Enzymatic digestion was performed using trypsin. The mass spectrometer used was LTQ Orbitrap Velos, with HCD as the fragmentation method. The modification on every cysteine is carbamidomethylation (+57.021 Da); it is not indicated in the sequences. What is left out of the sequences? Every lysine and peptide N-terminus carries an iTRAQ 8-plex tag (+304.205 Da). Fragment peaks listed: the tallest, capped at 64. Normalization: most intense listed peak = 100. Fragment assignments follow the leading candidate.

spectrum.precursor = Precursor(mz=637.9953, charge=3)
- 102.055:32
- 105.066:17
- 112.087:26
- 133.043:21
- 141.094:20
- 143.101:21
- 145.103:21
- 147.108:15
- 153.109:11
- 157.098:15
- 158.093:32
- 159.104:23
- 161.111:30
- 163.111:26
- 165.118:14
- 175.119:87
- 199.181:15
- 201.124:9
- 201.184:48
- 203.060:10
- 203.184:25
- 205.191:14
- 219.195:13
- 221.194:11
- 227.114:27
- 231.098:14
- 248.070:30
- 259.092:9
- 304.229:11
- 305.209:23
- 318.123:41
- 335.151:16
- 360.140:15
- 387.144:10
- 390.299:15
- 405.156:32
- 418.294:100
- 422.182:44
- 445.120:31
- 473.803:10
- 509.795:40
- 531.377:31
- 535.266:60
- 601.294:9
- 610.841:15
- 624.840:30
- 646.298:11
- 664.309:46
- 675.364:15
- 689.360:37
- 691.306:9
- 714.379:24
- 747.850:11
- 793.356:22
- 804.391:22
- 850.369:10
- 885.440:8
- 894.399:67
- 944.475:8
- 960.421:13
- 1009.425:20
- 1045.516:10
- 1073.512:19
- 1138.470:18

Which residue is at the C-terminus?
Residue: arginine (R).

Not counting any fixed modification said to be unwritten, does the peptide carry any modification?
Negative.

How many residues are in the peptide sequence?
Residue count: 13.

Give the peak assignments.
E immonium 102.06, R-NH3 immonium 112.09, C(cam) immonium 133.04, y1-NH3 158.09, y1 175.12, LS internal 201.12, TE internal 231.10, SC internal 248.07, EE internal 259.09, tag ion 305.21, y2-NH3 318.12, y2 335.15, TEE internal 360.14, a1 390.30, y3-NH3 405.16, b1 418.29, y3 422.18, b6²⁺ 509.80, b2 531.38, y4 535.27, b8²⁺ 624.84, y5-H2O 646.30, y5 664.31, b9²⁺ 689.36, y11²⁺ 691.31, y12²⁺ 747.85, y6 793.36, y7 894.40, y8 1009.43, y9 1138.47

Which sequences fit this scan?
#1 ILSREDTEEISCR | 99%

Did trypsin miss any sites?
missed=1; after R4.

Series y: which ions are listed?
y1, y2, y3, y4, y5, y6, y7, y8, y9, y11 and y12.

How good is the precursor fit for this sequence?
The mass error is -1.8 ppm, as the calculated m/z is 637.9964.